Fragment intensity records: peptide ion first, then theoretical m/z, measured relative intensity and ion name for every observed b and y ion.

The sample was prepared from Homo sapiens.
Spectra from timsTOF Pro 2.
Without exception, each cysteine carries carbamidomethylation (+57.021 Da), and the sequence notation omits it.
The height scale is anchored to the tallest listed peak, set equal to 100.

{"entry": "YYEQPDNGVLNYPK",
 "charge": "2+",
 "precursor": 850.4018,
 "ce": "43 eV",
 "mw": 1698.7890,
 "mz": [244.166, 327.134, 407.229, 456.177, 521.272, 584.235, 634.356, 790.446, 904.489, 1019.516, 1066.448, 1116.568, 1244.627, 1293.575, 1373.670],
 "intensity": [100, 49, 95, 64, 61, 99, 40, 44, 39, 31, 46, 58, 8, 24, 20],
 "annotation": ["y2", "b2", "y3", "b3", "y4", "b4", "y5", "y7", "y8", "y9", "b9", "y10", "y11", "b11", "y12"]}

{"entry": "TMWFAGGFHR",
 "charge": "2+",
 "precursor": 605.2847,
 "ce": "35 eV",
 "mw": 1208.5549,
 "mz": [419.175, 459.246, 566.243, 573.289, 637.280, 644.326, 791.395, 977.474, 1108.515],
 "intensity": [56, 49, 34, 38, 46, 58, 100, 62, 21],
 "annotation": ["b3", "y3", "b4", "y5", "b5", "y6", "y7", "y8", "y9"]}

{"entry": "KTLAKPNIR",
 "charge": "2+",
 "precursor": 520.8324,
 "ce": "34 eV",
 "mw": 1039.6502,
 "mz": [414.271, 499.299, 627.394, 698.431, 811.515, 912.562],
 "intensity": [57, 100, 37, 61, 84, 71],
 "annotation": ["b4", "y4", "y5", "y6", "y7", "y8"]}

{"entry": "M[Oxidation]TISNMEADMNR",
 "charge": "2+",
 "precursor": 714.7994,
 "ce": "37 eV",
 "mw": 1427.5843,
 "mz": [289.162, 362.174, 420.202, 449.206, 535.229, 563.249, 606.266, 694.290, 735.309, 823.332, 866.349, 980.392, 1009.396, 1067.424, 1180.509, 1254.480, 1281.556],
 "intensity": [26, 40, 40, 40, 39, 11, 26, 31, 100, 32, 44, 4, 34, 71, 43, 11, 32],
 "annotation": ["y2", "b3", "y3", "b4", "y4", "b5", "y5", "b6", "y6", "b7", "y7", "y8", "b9", "y9", "y10", "b11", "y11"]}

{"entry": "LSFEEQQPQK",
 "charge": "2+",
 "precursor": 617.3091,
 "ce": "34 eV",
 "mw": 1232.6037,
 "mz": [275.171, 477.234, 628.341, 757.384, 862.394, 886.427, 959.447, 1033.495, 1120.527],
 "intensity": [65, 44, 100, 20, 49, 20, 63, 88, 64],
 "annotation": ["y2", "b4", "y5", "y6", "b7", "y7", "b8", "y8", "y9"]}